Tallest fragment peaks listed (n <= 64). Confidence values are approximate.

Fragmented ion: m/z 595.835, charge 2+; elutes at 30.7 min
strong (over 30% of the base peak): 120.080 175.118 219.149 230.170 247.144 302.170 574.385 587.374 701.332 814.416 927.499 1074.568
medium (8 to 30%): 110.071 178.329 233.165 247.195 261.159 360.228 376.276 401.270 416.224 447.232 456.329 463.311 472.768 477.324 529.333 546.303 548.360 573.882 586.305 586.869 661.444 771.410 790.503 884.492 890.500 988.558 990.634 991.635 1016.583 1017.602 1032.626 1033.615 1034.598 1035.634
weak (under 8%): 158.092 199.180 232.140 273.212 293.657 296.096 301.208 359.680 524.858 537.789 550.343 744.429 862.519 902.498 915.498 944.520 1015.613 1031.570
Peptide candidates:
1) VFLLDRGNTR, 0.99
Modifications: none
Molecular formula: C52H87N17O15
Explained intensity: 53%
Bonds covered: 8 of 9
Source protein: Bcl-2-associated transcription factor 1 (BCLAF1, Q9NYF8)
Stretches of unproven order: G7-N8
Explained peaks: 175.118 (y1) | 447.232 (y4) | 302.170 (y5(2+)) | 359.680 (y6(2+)) | 416.224 (y7(2+)) | 944.520 (y8) | 472.768 (y8(2+)) | 546.303 (y9(2+)) | 247.144 (b2) | 360.228 (b3) | 744.429 (b6) | 915.498 (b8) | 158.092 (y1-NH3) | 586.305 (y5-NH3) | 293.657 (y5-NH3(2+)) | 701.332 (y6-NH3) | 814.416 (y7-NH3) | 927.499 (y8-NH3) | 1074.568 (y9-NH3) | 537.789 (y9-NH3(2+)) | 219.149 (a2) | 233.165 (int. FL-CO) | 261.159 (int. FL) | 120.080 (immonium F)

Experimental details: Sample organism: Homo sapiens. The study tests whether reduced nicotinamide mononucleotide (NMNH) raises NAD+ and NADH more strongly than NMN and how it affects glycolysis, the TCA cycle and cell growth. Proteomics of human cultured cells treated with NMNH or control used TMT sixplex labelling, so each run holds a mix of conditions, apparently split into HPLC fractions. Protease: trypsin. Peptides were fragmented with HCD and the spectra were recorded on Orbitrap Fusion Lumos.